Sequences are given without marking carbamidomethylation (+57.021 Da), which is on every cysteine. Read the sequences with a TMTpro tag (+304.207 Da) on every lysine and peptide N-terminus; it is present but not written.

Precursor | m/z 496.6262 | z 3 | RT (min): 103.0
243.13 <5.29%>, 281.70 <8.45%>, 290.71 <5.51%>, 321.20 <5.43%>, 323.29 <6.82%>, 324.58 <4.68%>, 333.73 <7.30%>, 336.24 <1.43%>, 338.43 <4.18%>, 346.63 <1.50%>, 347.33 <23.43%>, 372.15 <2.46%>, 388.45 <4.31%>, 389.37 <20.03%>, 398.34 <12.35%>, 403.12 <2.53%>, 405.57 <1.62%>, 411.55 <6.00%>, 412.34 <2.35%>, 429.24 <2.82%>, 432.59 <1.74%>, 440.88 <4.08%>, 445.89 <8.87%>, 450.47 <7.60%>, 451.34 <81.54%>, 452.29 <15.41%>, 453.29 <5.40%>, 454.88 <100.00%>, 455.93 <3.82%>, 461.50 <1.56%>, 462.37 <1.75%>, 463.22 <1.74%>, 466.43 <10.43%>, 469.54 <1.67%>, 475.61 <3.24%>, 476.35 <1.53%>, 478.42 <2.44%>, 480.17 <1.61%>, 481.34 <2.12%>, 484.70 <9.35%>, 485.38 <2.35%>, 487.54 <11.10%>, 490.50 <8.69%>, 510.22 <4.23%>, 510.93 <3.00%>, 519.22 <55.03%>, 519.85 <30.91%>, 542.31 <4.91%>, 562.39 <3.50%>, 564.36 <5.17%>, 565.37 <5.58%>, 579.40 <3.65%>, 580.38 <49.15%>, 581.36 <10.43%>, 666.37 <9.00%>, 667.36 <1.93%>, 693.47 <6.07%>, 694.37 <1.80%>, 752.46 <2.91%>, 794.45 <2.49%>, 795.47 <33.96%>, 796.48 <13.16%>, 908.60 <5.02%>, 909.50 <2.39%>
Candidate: M[+15.9949]LTELEK (99%)
Mods: oxidation on M1; Chemical formula: C53[13C]14H116N10[15N]4O20S; Error: +0.4 ppm; Explained intensity: 67%; Source protein: Protein S100-A8 (S100A8, P05109); Order not shown by the fragments: M1-L2
Peak labels: 451.34 = y1 | 580.38 = y2 | 290.71 = y2(2+) | 693.47 = y3 | 347.33 = y3(2+) | 565.37 = b2 | 666.37 = b3 | 795.47 = b4 | 398.34 = b4(2+) | 908.60 = b5 | 454.88 = b5(2+) | 562.39 = y2-H2O | 389.37 = b4-H2O(2+) | 445.89 = b5-H2O(2+) | 519.22 = b6(2+) or y6(2+) | 581.36 = y2 iso1 | 667.36 = b3 iso1 | 694.37 = y3 iso1 | 796.48 = b4 iso1 | 909.50 = b5 iso1

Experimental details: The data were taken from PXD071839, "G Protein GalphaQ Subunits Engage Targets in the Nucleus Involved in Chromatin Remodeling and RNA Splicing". The specimen is from Homo sapiens. Proximity labeling screen to identify signaling partners of the G protein alpha subunit Galphaq in HEK293A cells using TurboID fused to wild-type or constitutively active (Q209L) Galphaq, with a plasma membrane-targeted TurboID-CaaX as a non-specific control, each in triplicate. Biotinylated proteins were captured by streptavidin and quantified by TMT10plex multiplexed LC-MS/MS. The sample: strain: HEK293A; material: cells; extract: streptavidin pulldown of biotinylated proteins; multiplexed conditions: Galphaq(Q209L)-TurboID, Galphaq(wild type)-TurboID, TurboID-CaaX control. The protease here was trypsin. Spectra from Orbitrap Fusion, fragmentation method CID. The fragment scans are low resolution (about ±0.5 m/z).